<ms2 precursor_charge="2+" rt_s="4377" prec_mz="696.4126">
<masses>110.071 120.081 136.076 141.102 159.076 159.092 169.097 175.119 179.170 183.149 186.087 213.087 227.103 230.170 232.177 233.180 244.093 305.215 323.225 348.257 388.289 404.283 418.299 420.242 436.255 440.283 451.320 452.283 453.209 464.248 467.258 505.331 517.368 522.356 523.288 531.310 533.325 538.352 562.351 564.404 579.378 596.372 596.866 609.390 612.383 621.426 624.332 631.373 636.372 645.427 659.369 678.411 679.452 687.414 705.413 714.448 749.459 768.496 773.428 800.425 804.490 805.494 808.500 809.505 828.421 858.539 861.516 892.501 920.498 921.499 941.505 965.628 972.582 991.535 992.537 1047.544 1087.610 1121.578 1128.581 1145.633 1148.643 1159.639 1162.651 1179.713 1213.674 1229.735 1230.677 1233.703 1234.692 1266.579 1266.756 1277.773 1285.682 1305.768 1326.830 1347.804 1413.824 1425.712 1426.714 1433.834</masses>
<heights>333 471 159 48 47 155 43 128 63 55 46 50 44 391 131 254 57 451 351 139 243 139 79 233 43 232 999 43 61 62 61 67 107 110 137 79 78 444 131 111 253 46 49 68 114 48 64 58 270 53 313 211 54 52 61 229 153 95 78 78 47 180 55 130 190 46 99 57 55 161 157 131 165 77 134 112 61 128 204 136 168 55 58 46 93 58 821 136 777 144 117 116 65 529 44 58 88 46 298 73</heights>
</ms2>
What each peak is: 451.320 y1, 564.404 y2, 768.496 y4, 972.582 y6, 420.242 b1, 624.332 b3, 828.421 b5, 941.505 b6, 800.425 a5, 687.414 prec-H2O++, 120.081 immonium F, 305.215 tag ion
Ranking:
1. [TMTpro]-DGFGFIK[TMTpro] (confidence 80%)
Precursor neutral mass: 1390.811 Da

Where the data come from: Origin (species): Rattus norvegicus. Sample conditions: material: hippocampus; time: aged (70 weeks old at start); tmt mix: ethanol gavage and water gavage rats; fraction: 12. The peptides result from digestion with trypsin. The data come from Q Exactive HF.